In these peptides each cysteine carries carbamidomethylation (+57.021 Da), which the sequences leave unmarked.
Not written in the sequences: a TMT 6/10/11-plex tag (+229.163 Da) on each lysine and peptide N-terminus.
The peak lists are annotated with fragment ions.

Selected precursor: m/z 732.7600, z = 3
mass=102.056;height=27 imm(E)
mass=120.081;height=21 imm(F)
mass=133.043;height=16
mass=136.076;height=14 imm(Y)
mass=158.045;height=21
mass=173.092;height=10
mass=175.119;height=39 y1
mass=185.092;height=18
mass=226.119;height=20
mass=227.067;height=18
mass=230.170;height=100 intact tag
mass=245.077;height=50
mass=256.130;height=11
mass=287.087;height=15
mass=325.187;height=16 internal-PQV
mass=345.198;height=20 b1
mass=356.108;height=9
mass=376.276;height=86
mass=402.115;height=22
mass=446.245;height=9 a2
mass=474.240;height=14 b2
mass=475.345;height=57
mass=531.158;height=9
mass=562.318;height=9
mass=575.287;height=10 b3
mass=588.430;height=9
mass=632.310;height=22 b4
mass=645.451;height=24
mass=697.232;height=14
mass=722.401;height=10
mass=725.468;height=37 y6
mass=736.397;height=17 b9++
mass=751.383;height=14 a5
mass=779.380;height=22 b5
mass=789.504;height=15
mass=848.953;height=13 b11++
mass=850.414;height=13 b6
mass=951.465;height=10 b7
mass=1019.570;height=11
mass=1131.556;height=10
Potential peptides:
1. DETGFATYKPQVIIR | 0.90
Modified residues: only the fixed ones
Formula: C95[13C]8H164N22[15N]2O28
Error: +10.3 ppm
Bond coverage: 10 of 14
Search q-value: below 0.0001
From protein: Laminin subunit alpha-2 (Lama2, Q60675)
Position in protein: 1259-1273
Species: Mus musculus
Order not fixed by the main ion series: Y8-K9, P10-Q11, V12-I14

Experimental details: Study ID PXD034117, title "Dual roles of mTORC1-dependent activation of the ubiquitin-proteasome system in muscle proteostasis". Derived from Mus musculus. Sample details: material: skeletal muscle. Enzymatic digestion was performed using trypsin. The spectra were recorded on Q Exactive HF.